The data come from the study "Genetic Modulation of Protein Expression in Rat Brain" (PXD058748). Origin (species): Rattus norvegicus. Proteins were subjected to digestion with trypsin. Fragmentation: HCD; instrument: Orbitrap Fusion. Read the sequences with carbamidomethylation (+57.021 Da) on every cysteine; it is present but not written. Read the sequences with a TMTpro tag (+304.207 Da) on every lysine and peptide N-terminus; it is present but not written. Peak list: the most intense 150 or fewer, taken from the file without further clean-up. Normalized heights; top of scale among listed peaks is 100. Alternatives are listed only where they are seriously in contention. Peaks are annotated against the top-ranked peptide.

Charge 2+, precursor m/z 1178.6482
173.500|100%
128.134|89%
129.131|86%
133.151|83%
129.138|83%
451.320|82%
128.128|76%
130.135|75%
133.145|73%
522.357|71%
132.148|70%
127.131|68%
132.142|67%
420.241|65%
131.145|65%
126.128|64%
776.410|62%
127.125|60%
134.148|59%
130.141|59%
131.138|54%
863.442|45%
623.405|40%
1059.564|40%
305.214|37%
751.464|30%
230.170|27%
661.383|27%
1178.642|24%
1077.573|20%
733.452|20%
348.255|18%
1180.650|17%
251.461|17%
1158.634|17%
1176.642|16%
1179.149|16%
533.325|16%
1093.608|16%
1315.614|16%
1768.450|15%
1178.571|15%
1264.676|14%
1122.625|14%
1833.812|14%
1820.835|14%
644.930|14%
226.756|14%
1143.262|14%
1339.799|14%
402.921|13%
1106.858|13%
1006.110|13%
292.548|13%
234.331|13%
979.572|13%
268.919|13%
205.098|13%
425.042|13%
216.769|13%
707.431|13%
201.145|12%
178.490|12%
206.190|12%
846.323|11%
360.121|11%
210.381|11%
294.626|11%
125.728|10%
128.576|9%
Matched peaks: 126.128: tag reporter, 127.125: tag reporter, 127.131: tag reporter, 128.128: tag reporter, 128.134: tag reporter, 129.131: tag reporter, 129.138: tag reporter, 130.135: tag reporter, 130.141: tag reporter, 131.138: tag reporter, 131.145: tag reporter, 132.142: tag reporter, 132.148: tag reporter, 133.145: tag reporter, 133.151: tag reporter, 134.148: tag reporter, 305.214: cleaved tag, 420.241: b1, 451.320: y1, 522.357: y2, 533.325: b2, 623.405: y3, 661.383: b3, 733.452: y4-H2O, 751.464: y4, 776.410: b4, 863.442: b5, 979.572: y6, 1059.564: b7-H2O, 1077.573: b7, 1093.608: y7, 1158.634: b8-H2O, 1176.642: b8, 1178.642: parent(2+), 1179.149: parent(2+)+i, 1180.650: y8
Leading candidate: DIQDSLTVSNEVQTAK
Reliability: 99%
Modifications: only the fixed ones
Calculated monoisotopic mass: 2355.2779 Da
Share of listed intensity explained: 77%
Bond coverage: 13 of 15
Protein match: F-actin-capping protein subunit alpha-2 (Capza2, Q3T1K5)
Position in protein: 211-226
Measured neutral mass: 2355.282 Da
Stretches of unproven order: L6-T7, E11-V12